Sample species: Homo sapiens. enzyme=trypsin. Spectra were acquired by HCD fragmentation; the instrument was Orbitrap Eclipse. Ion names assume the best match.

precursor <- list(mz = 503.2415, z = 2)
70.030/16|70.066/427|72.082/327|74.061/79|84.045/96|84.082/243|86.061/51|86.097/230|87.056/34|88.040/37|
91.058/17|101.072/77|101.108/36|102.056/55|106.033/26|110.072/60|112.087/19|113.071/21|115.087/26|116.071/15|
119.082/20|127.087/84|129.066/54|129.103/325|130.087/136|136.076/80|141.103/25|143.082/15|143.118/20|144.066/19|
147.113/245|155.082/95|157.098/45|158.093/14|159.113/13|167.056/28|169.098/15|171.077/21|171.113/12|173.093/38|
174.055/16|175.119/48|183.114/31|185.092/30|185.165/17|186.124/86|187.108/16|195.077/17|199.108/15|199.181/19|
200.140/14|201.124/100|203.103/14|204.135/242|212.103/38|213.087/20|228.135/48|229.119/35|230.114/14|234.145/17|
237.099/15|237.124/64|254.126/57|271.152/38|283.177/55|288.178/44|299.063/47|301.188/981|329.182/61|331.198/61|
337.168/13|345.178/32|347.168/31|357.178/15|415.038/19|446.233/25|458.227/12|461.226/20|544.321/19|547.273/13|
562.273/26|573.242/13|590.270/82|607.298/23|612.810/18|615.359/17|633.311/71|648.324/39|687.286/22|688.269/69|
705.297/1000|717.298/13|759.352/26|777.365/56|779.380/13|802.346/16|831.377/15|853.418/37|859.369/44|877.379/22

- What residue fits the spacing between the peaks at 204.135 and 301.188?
  A residue mass of 97.053, that of proline (P), matches the observed gap of 97.053.

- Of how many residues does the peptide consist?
  The peptide has 8 residues.

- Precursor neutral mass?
  Neutral mass = 2 × (m/z − 1.00728) = 1004.468 Da.

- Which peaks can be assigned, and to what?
  Imm-P: 70.066
Imm-E-18: 84.045
Imm-K-17: 84.082
a1: 87.056
Imm-D: 88.040
Imm-K: 101.108
Imm-E: 102.056
Imm-R-17: 112.087
int(PG-28): 127.087
y1-18: 129.103
y1-17: 130.087
y1: 147.113
int(PG): 155.082
int(DP-28): 185.092
y2-18: 186.124
y2-17: 187.108
y2: 204.135
int(DP): 213.087
b2-17: 254.126
b2: 271.152
y3-18: 283.177
y3: 301.188
b3: 461.226
a4: 562.273
b4-17: 573.242
b4: 590.270
b5-18: 687.286
b5-17: 688.269
b5: 705.297
b6: 802.346
a7: 831.377
b7: 859.369

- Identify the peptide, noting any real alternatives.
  {"NRW[Trp->Kynurenin]EDPGK": "90%"}

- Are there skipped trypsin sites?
  It contains 1, located after R2.

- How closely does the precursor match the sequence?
  We calculate m/z 503.2411, so the error is +0.9 ppm.

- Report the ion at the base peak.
  m/z 705.297 is b5: the first 5 residues (NRWED), charge 1+.

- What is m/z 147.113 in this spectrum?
  m/z 147.113 is y1: the last residue (K), charge 1+.